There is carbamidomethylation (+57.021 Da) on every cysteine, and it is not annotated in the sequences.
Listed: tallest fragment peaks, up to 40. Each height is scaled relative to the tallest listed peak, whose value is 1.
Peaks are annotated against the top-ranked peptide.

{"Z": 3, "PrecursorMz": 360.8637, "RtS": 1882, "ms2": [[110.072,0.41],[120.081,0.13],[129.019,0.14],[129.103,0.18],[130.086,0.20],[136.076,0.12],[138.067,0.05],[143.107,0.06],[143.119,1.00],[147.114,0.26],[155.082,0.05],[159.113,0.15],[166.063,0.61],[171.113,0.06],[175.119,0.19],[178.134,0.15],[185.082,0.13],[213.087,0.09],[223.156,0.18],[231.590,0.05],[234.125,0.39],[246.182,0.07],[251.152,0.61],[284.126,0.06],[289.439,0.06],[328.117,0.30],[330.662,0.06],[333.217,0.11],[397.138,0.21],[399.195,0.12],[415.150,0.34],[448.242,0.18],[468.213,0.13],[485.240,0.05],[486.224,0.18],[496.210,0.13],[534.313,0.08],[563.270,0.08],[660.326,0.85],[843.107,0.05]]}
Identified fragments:
immonium H: 110.072
y1-H2O: 129.103
y1-NH3: 130.086
a2: 143.119
y1: 147.114
b2: 171.113
int(PD): 213.087
int(IH-CO): 223.156
y2: 246.182
int(IH): 251.152
int(PDD): 328.117
y6++: 330.662
y3: 333.217
y7++: 399.195
int(PDDS): 415.150
y4: 448.242
y5: 563.270
y6: 660.326
Assignment: GLIHPDDSVK
Certainty: firm, 99%
Modifications: none | Molecular formula: C47H77N13O16 | Calculated mass: 1079.5611 Da | Mass error: +7.5 ppm | Residues whose order the peaks leave open: G1-L2

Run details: Organism: Homo sapiens. Sample conditions: strain: RKO; material: cell lysate; health: colorectal cancer; treatment: glyceraldehyde 3-phosphate. Digestion of the proteins employed trypsin. For these measurements the instrument was Orbitrap Fusion Lumos and fragmentation was done by HCD.